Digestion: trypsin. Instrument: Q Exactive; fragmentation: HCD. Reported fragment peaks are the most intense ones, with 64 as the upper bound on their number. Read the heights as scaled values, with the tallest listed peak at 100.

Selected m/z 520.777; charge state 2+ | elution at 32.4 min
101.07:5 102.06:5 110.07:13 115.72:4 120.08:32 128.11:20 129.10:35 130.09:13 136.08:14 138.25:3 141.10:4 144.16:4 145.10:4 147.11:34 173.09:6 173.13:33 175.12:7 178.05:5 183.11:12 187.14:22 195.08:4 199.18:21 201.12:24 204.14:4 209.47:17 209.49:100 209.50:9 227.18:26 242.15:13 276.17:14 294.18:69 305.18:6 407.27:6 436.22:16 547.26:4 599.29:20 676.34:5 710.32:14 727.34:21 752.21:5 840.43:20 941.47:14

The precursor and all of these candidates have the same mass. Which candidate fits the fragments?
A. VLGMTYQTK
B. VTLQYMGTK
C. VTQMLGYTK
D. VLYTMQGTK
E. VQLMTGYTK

The answer is VTLQYMGTK, option B.

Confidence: 99%
Peak identities:
  101.07 imm. Q
  129.10 y1-H2O
  130.09 y1-NH3
  136.08 imm. Y
  147.11 y1
  173.13 a2
  183.11 b2-H2O
  201.12 b2
  305.18 y3
  436.22 y4
  599.29 y5
  710.32 y6-NH3
  727.34 y6
  840.43 y7
  941.47 y8